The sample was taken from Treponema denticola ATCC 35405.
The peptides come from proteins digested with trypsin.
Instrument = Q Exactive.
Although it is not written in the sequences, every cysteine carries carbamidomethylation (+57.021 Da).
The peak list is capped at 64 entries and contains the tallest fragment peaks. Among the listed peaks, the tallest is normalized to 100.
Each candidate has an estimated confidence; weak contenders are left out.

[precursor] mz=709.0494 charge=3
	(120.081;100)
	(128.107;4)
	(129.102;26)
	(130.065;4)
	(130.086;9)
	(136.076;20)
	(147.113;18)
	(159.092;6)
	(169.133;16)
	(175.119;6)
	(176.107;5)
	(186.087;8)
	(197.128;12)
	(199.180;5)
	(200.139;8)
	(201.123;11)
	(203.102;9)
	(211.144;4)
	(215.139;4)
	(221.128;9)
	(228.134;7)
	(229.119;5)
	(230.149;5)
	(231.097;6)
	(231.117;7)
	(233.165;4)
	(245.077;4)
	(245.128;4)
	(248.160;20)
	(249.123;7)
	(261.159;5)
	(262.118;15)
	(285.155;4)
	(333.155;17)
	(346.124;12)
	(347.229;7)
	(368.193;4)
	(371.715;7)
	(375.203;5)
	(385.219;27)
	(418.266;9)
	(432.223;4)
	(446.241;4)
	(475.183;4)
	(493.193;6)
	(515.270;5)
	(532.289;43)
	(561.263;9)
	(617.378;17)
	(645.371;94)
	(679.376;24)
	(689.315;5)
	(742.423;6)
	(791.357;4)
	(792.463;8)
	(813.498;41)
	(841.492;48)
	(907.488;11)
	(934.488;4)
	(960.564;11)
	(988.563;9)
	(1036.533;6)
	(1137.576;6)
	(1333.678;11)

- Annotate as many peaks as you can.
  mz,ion
120.081,immonium F
645.371,b(5)
841.492,b(7)
532.289,b(4)
813.498,a(7)
385.219,b(3)
129.102,y(1)-H2O
679.376,y(6)
248.160,y(2)
147.113,y(1)
333.155,internal-FNA
617.378,a(5)
169.133,internal-PV-CO
262.118,internal-FN
346.124,internal-TED
197.128,internal-PV
1333.678,b(11)
907.488,y(8)
960.564,a(8)
201.123,y(4)-NH3^2+
988.563,b(8)
130.086,y(1)-NH3
221.128,internal-FT-CO
418.266,y(4)
203.102,internal-TE-CO
792.463,y(7)
186.087,internal-NA
249.123,internal-FT
347.229,y(3)
371.715,b(6)^2+
1137.576,y(10)
493.193,internal-FTED
1036.533,y(9)
231.097,internal-TE
742.423,b(6)
375.203,internal-IFN
229.119,internal-ID
230.149,y(2)-H2O
689.315,internal-PVFTED
261.159,internal-FL
285.155,internal-NAV
446.241,internal-IFNA
432.223,internal-FNAV
233.165,internal-FL-CO
368.193,b(3)-NH3
245.077,internal-ED
211.144,internal-LP

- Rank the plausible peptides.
  RIDFLPVFTEDIFNAVTK (prob. 99%)

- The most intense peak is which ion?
  m/z 120.081: immonium F, the immonium ion of phenylalanine.